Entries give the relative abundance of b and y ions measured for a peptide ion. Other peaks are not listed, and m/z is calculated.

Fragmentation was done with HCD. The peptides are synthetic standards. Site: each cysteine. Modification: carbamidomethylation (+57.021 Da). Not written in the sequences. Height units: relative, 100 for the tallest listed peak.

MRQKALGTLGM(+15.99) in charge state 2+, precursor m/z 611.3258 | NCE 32
166.053 100 y1
223.075 83 y2
288.149 9 b2
336.159 24 y3
364.715 2 b6++
393.226 5 b7++
416.207 5 b3
437.206 5 y4
443.750 13 b8++
494.228 9 y5
500.292 17 b9++
528.803 11 b10++
544.302 24 b4
545.805 2 y10++
607.312 7 y6
615.340 26 b5
678.349 3 y7
728.424 45 b6
785.445 28 b7
886.493 22 b8
999.577 40 b9
1056.598 27 b10

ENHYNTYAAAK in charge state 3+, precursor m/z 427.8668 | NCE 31
147.113 49 y1
218.150 43 y2
289.187 40 y3
360.224 100 y4
381.152 11 b3
523.287 26 y5
544.215 10 b4
658.258 10 b5
759.306 10 b6

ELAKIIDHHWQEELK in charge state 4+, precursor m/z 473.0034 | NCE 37
147.113 100 y1
243.134 5 b2
260.197 100 y2
389.239 20 y3
415.224 11 b10+++
485.243 34 y7++
518.282 33 y4
553.773 41 y8++
611.286 20 y9++
622.333 4 b10++
646.341 24 y5
667.828 15 y10++
724.370 24 y11++
832.420 56 y6
969.479 53 y7

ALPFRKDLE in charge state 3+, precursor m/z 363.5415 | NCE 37
148.060 59 y1
185.128 25 b2
261.145 11 y2
404.222 5 y6++
452.748 24 y7++
504.266 13 y4
660.367 56 y5
807.436 100 y6
904.489 5 y7

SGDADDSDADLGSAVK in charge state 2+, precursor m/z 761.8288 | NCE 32
145.061 23 b2
147.113 22 y1
246.181 9 y2
260.088 100 b3
317.218 10 y3
331.125 17 b4
404.250 10 y4
446.152 14 b5
461.272 31 y5
574.356 26 y6
689.383 14 y7
760.420 22 y8
875.447 29 y9
962.479 41 y10
1077.506 47 y11
1192.533 51 y12
1263.570 16 y13

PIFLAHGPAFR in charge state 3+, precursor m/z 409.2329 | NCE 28
175.119 8 y1
211.144 24 b2
245.642 7 y4++
274.153 3 y5++
322.187 6 y2
340.200 15 b6++
342.682 62 y6++
358.213 10 b3
368.711 8 b7++
378.201 38 y7++
393.224 7 y3
434.743 23 y8++
471.297 7 b4
490.277 36 y4
508.277 100 y9++
542.334 12 b5
547.299 93 y5
564.819 41 y10++
684.358 28 y6
755.395 28 y7
868.479 8 y8
1015.547 1 y9

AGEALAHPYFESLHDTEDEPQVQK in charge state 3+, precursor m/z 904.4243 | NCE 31
129.066 19 b2
147.113 32 y1
258.108 50 b3
275.171 41 y2
329.146 46 b4
374.240 36 y3
442.230 33 b5
502.298 5 y4
513.267 30 b6
599.351 85 y5
650.326 100 b7
663.302 41 y11++
728.394 26 y6
747.378 6 b8
762.367 11 b14++
763.360 10 y13++
819.881 33 b15++
843.421 18 y7
870.405 12 b16++
901.416 9 y15++
910.442 9 b9
934.926 10 b17++
972.463 16 y8
982.947 10 y16++
992.440 37 b18++
1031.474 72 y17++
1056.961 52 b19++
1073.511 30 y9
1100.003 35 y18++
1105.487 8 b20++
1135.522 16 y19++
1169.517 28 b21++
1186.553 13 b11
1188.538 44 y10
1219.051 10 b22++
1273.585 18 b12
1325.597 24 y11
1386.669 22 b13

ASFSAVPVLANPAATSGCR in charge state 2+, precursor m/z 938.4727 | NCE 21
175.119 3 y1
464.214 14 b5
563.282 31 b6
657.335 18 y13++
706.869 7 y14++
722.325 7 y7
759.404 2 b8
819.378 12 y8
859.438 2 y17++
872.488 3 b9
933.421 9 y9
943.525 2 b10
1004.458 11 y10
1057.568 2 b11
1117.542 5 y11
1216.610 2 y12
1313.663 100 y13
1412.731 5 y14

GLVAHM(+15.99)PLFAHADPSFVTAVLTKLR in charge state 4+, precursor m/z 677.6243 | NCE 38
171.113 28 b2
175.119 85 y1
270.181 23 b3
416.298 19 y3
478.277 23 b5
517.346 81 y4
595.811 10 b11++
625.313 29 b6
630.430 100 y5
688.843 64 b13++
729.498 69 y6
737.369 13 b14++
780.885 23 b15++
800.535 60 y7
835.449 14 b8
854.419 26 b16++
901.583 65 y8
1000.651 18 y9
1053.555 17 b10

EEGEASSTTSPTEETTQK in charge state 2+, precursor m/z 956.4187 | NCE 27
147.113 5 y1
259.092 10 b2
275.171 5 y2
316.114 9 b3
376.219 11 y3
445.157 14 b4
477.267 18 y4
516.194 13 b5
603.226 10 b6
606.309 14 y5
690.258 5 b7
698.826 1 y13++
734.344 3 y14++
735.352 7 y6
791.305 5 b8
798.865 2 y15++
827.376 9 y16++
836.400 3 y7
892.353 5 b9
933.452 100 y8
979.385 6 b10
1020.484 66 y9
1121.532 55 y10
1222.580 43 y11
1306.528 2 b13
1309.612 56 y12
1396.644 56 y13
1435.571 2 b14
1467.681 29 y14
1653.745 3 y16

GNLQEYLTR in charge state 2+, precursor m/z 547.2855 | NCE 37
172.072 69 b2
175.119 29 y1
276.167 22 y2
285.156 25 b3
389.251 23 y3
552.314 60 y4
681.357 100 y5
809.415 71 y6
922.499 21 y7

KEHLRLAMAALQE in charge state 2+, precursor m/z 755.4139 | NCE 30
148.060 27 y1
258.145 7 b2
276.119 34 y2
389.203 10 y3
395.204 5 b3
424.759 5 b7++
490.279 11 b8++
508.288 3 b4
525.797 36 b9++
531.277 3 y5
561.316 100 b10++
617.858 73 b11++
664.389 5 b5
681.887 56 b12++
777.473 4 b6
848.510 9 b7
979.551 12 b8
1002.540 3 y9
1050.588 16 b9
1115.624 6 y10
1121.625 40 b10
1234.709 39 b11
1252.683 8 y11
1381.726 3 y12

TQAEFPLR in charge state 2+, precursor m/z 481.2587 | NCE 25
175.119 2 y1
230.114 48 b2
266.666 1 y4++
288.203 1 y2
301.151 9 b3
331.187 1 y5++
366.706 1 y6++
385.256 13 y3
430.193 3 b4
430.735 3 y7++
532.324 18 y4
577.262 1 b5
661.367 21 y5
674.314 1 b6
732.404 100 y6
787.398 1 b7
860.462 1 y7